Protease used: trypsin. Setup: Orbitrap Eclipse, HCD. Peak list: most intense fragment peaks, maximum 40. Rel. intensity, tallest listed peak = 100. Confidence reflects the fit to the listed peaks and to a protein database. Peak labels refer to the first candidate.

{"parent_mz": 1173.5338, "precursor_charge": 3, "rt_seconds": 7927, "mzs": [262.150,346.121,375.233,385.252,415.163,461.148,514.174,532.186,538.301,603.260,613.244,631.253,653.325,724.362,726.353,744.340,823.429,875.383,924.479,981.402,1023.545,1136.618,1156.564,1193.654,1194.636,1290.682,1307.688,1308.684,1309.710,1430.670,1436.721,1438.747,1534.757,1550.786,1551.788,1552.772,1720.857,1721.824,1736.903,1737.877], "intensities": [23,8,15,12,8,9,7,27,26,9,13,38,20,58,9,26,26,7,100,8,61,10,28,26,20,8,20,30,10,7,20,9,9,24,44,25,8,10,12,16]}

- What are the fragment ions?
  262.150 [y2] | 375.233 [y3] | 538.301 [y4] | 653.325 [y5] | 724.362 [y6] | 823.429 [y7] | 924.479 [y8] | 1023.545 [y9] | 1136.618 [y10] | 1193.654 [y11] | 1307.688 [y12] | 1436.721 [y13] | 1550.786 [y14] | 1736.903 [y16] | 346.121 [b3] | 461.148 [b4] | 532.186 [b5] | 631.253 [b6] | 744.340 [b7] | 875.383 [b8] | 1290.682 [y12-NH3] | 514.174 [b5-H2O] | 613.244 [b6-H2O] | 603.260 [a6] | 1308.684 [y12 M+1] | 1551.788 [y14 M+1]

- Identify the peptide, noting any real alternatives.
  - TDEDAVLMDGMTESDTASVNENGLVTVADYISR	0.99

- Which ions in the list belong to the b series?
  b3, b4, b5, b6, b7 and b8.

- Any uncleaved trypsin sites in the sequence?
  None were missed.

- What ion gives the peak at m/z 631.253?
  It is b6 at m/z 631.253: the first 6 residues (TDEDAV), charge 1+.

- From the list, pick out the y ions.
  y2, y3, y4, y5, y6, y7, y8, y9, y10, y11, y12, y13, y14 and y16.